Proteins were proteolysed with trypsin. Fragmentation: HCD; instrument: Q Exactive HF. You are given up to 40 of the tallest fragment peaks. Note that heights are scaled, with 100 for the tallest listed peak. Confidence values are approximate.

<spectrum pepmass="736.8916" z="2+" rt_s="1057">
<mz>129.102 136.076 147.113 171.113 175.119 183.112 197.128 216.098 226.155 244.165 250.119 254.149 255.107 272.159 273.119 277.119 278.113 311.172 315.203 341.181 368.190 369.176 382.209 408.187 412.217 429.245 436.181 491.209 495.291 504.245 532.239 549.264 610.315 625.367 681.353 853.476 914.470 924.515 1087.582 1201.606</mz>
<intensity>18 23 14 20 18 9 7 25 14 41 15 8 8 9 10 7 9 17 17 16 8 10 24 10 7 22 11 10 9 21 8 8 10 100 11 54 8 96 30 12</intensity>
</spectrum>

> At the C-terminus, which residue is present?
It is lysine (K).

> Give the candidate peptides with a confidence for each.
IGTNYADLPVNAPK (firm, 99%)

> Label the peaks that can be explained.
ion	m/z
y_1	147.113
y_2	244.165
y_3	315.203
y_4	429.245
y_6	625.367
y_8	853.476
y_9	924.515
y_10	1087.582
b_2	171.113
b_3	272.159
b_5	549.264
y_1-H2O	129.102
y_2-H2O	226.155
y_4-NH3	412.217
b_3-H2O	254.149
b_4-H2O	368.190
b_4-NH3	369.176
b_5-NH3	532.239
int(PV)	197.128
int(TN)	216.098
int(NY-CO)	250.119
int(GTN-H2O)	255.107
int(GTN)	273.119
int(NY)	278.113
int(PVN)	311.172
int(PVNA)	382.209
int(GTNY)	436.181
Y immonium	136.076

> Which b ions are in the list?
b2, b3 and b5.

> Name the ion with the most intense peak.
That peak, m/z 625.367, is y_6: the last 6 residues (PVNAPK), charge 1+.